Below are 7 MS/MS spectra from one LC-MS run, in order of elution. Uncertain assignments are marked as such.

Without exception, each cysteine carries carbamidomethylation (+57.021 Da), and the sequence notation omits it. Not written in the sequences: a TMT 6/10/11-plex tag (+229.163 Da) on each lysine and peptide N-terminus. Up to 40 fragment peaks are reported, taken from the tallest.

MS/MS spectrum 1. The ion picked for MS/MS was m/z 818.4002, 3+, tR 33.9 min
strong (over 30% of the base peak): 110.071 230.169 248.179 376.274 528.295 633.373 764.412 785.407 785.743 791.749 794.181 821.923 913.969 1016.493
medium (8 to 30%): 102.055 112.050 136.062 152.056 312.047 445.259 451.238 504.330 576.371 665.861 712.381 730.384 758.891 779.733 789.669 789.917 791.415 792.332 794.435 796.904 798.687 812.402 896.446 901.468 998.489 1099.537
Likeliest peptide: SQT[Phospho]PSPSTLNIDHMEQK as its M+2 isotope
Estimated confidence: 70%
Runners-up: SQTPSPS[Phospho]TLNIDHMEQK as its M+2 isotope (confidence 15%)
Peak identities under the best match: E immonium = 102.055; H immonium = 110.071; tag ion = 230.169; y1 = 376.274; b2 = 445.259; y5++ = 451.238; y2 = 504.330; b3-H3PO4 = 528.295; y3 = 633.373; b5-H3PO4 = 712.381; y4 = 764.412; y5 = 901.468; y6-H2O = 998.489; y6 = 1016.493

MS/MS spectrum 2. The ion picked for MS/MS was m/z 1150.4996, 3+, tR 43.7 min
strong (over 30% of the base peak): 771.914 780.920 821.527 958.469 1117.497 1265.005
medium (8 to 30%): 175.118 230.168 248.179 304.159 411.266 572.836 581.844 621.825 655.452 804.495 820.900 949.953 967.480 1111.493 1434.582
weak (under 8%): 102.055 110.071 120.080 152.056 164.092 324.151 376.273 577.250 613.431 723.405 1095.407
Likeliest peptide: LRRPS[Phospho]PPEPWDEEDGASCSTFFGSEER as its M+2 isotope
Estimated confidence: 90%
Runners-up: n/a
Peak identities: E immonium = 102.055; F immonium = 120.080; y1 = 175.118; tag ion = 230.168; y2 = 304.159; int(PPE) = 324.151; b5-H3PO4++ = 411.266; b8-H3PO4++ = 572.836; y5 = 577.250; b8++ = 621.825; b3 = 655.452; b11-H3PO4++ = 771.914; b11++ = 820.900; b5-H3PO4 = 821.527; b13++ = 949.953; b14-H3PO4++ = 958.469; y22++ = 1265.005; y13 = 1434.582

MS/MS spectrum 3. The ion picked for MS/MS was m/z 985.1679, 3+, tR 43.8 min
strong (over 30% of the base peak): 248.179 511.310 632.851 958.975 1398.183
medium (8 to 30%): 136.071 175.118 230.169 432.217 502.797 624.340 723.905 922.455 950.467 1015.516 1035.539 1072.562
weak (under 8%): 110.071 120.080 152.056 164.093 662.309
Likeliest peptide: KRYDQDLCYTDILFTEQER as its M+2 isotope
Estimated confidence: 90%
Runners-up: n/a
Peak identities: F immonium = 120.080; y1 = 175.118; tag ion = 230.169; y3 = 432.217; b4-NH3++ = 502.797; b4++ = 511.310; b6-NH3++ = 624.340; b6++ = 632.851; y5 = 662.309; y7 = 922.455; b11-NH3++ = 950.467; b11++ = 958.975; b12++ = 1015.516; y8 = 1035.539

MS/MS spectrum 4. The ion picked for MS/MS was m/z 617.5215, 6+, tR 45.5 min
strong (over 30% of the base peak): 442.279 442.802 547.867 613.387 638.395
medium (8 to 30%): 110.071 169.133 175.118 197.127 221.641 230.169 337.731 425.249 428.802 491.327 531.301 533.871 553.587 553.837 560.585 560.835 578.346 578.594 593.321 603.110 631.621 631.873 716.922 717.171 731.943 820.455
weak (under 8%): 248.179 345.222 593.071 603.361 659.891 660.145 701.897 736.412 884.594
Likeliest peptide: SKPIPIMPAS[Phospho]PQKGHAVNLLDVPVPVAR as its M+1 isotope
Estimated confidence: 45%
Runners-up: SKPIPIMPAS[Phospho]PQKGHAVN[Deamidated]LLDVPVPVAR (confidence 30%); SKPIPIMPAS[Phospho]PQ[Deamidated]KGHAVNLLDVPVPVAR (confidence 10%)
Peak identities under the best match: H immonium = 110.071; int(VP-CO) = 169.133; y1 = 175.118; int(VP) = 197.127; y4++ = 221.641; tag ion = 230.169; b2++ = 337.731; y3 = 345.222; y4-NH3 = 425.249; y4 = 442.279; b4++ = 442.802; b5++ = 491.327; b6++ = 547.867; b7++ = 613.387; y6 = 638.395; b10-H3PO4++ = 731.943; b11-H2O++ = 820.455; b4 = 884.594

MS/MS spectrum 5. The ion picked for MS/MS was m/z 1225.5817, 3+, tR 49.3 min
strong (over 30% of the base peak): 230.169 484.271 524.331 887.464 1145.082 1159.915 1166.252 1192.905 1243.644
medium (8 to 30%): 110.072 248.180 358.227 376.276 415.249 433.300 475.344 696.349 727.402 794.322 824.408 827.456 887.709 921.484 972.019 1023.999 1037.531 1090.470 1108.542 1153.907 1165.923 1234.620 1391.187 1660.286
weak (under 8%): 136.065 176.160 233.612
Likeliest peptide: QGS[Phospho]PDQVS[Phospho]PVSEMTSTSLYQDKQEGK as its M+1 isotope
Estimated confidence: 98%
Runners-up: n/a
Peak identities: tag ion = 230.169; b1 = 358.227; y1 = 376.276; b2 = 415.249; y2 = 433.300; b3-H3PO4 = 484.271; y5++ = 524.331; b5-H3PO4 = 696.349; y8++ = 727.402; b5 = 794.322; b6-H3PO4 = 824.408; y10++ = 827.456; y13++ = 972.019; y14++ = 1037.531; b8-H3PO4 = 1090.470; y18-H2O++ = 1234.620; y18++ = 1243.644

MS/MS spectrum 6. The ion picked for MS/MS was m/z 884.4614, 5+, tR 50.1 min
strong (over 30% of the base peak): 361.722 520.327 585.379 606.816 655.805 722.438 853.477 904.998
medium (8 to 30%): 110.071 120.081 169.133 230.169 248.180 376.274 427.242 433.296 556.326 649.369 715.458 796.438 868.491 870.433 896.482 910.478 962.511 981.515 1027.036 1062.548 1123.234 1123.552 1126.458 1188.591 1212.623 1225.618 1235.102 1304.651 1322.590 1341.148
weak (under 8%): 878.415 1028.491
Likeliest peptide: ILEHMPVSNQKPDTDEAEDPEKMLANFESGK as its M+2 isotope
Estimated confidence: 98%
Runners-up: n/a
Peak identities: H immonium = 110.071; F immonium = 120.081; tag ion = 230.169; b4++ = 361.722; y1 = 376.274; b5++ = 427.242; y2 = 433.296; y3 = 520.327; b3 = 585.379; y4 = 649.369; b4 = 722.438; y5 = 796.438; b5 = 853.477; b11++ = 868.491; y12-NH3++ = 896.482; y12++ = 904.998; y6 = 910.478; y13++ = 962.511; y7 = 981.515; y14++ = 1027.036; y15++ = 1062.548; y24+++ = 1123.234; y18++ = 1235.102; b19++ = 1304.651; y20++ = 1341.148

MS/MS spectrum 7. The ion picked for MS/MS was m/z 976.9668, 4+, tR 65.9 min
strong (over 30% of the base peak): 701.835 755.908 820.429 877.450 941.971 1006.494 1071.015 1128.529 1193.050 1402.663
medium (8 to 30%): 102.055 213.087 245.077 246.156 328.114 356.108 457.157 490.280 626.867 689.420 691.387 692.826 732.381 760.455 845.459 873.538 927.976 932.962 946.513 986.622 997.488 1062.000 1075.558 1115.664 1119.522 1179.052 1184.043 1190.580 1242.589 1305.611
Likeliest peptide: AFLQAILEHEEENEEEDEVP[Oxidation]DDETLNQMIAR as its M+3 isotope
Estimated confidence: 99%
Runners-up: n/a
Peak identities: E immonium = 102.055; int(ED) = 245.077; y2 = 246.156; y4 = 490.280; b9++ = 626.867; b4 = 689.420; b10++ = 691.387; y6 = 732.381; b11++ = 755.908; b5 = 760.455; b12++ = 820.429; y7 = 845.459; b6 = 873.538; b13++ = 877.450; b14-H2O++ = 932.962; b14++ = 941.971; y8 = 946.513; b7 = 986.622; b15-H2O++ = 997.488; b15++ = 1006.494; b16++ = 1071.015; y9 = 1075.558; b8 = 1115.664; b17-H2O++ = 1119.522; b17++ = 1128.529; b18-H2O++ = 1184.043; y10 = 1190.580; b18++ = 1193.050; b19++ = 1242.589; y11 = 1305.611

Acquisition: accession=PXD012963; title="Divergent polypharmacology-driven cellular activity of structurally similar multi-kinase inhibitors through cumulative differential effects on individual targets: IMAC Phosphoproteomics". Sample species: Homo sapiens. The sample: strain: NCI-H1155; material: cells; health: lung cancer cell line; dose: 1 µM; time: 3 h; extract: IMAC phosphopeptide enrichment; tmt channels: DMSO vehicle, foretinib, cabozantinib (duplicates each). Digestion was done with trypsin. Acquisition was done on Q Exactive.